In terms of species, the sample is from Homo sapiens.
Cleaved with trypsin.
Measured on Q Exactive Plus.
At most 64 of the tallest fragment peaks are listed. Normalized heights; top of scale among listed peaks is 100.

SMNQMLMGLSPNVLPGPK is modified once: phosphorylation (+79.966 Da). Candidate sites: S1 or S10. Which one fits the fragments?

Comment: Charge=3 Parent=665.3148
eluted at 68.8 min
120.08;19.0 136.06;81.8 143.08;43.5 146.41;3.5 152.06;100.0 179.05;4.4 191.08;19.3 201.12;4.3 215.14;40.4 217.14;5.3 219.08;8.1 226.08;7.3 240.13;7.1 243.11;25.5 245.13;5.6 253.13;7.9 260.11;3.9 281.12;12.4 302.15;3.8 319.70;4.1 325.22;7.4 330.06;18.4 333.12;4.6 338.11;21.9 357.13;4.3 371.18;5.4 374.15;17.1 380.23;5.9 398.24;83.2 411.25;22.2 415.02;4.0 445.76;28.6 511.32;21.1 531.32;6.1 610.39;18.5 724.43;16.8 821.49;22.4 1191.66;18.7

b2 at 219.08 and b3 at 333.12 can be explained by S10 but not by S1. The modified residue is S10: SMNQMLMGLS(+79.97)PNVLPGPK.

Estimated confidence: 99%
Fragment ions:
398.24: y4
511.32: y5
610.39: y6
724.43: y7
821.49: y8
411.25: y8²⁺
219.08: b2
333.12: b3
380.23: y4-H2O
445.76: y9-H3PO4²⁺
1191.66: y12-H3PO4
191.08: a2
302.15: LMG internal
338.11: GLS(+79.97) internal
374.15: MNQ internal